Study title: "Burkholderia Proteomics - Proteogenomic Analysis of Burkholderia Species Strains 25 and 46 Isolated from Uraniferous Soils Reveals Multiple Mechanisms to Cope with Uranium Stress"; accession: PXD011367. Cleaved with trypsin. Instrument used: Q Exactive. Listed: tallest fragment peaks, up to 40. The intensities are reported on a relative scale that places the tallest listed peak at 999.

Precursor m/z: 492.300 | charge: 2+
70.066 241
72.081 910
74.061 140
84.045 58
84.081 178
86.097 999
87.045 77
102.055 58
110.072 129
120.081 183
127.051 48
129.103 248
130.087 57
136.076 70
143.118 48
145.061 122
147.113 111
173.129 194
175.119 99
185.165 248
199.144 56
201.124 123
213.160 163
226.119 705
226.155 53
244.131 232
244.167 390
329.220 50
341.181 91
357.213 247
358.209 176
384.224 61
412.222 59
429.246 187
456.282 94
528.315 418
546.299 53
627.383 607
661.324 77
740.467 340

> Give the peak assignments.
y1+ = 147.113, y2+ = 244.167, y3+ = 358.209, y4+ = 429.246, y5+ = 528.315, y6+ = 627.383, y7+ = 740.467, b1+ = 145.061, b2+ = 244.131, b3+ = 357.213, b4+ = 456.282, y1-H2O+ = 129.103, y1-NH3+ = 130.087, y2-H2O+ = 226.155, y3-NH3+ = 341.181, y4-NH3+ = 412.222, b2-H2O+ = 226.119, a3+ = 329.220, int. VI-CO = 185.165, int. VV = 199.144, int. VI = 213.160, int. VVAN = 384.224, imm(P) = 70.066, imm(V) = 72.081, imm(T) = 74.061, imm(K-NH3) = 84.081, imm(L/I) = 86.097

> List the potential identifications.
[+43.0058]-TVIVVANPK (fairly confident, 90%)

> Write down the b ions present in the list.
b1, b2, b3 and b4.

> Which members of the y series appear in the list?
y1, y2, y3, y4, y5, y6 and y7.

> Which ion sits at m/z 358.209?
m/z 358.209 corresponds to y3+, i.e. the last 3 residues (NPK), charge 1+.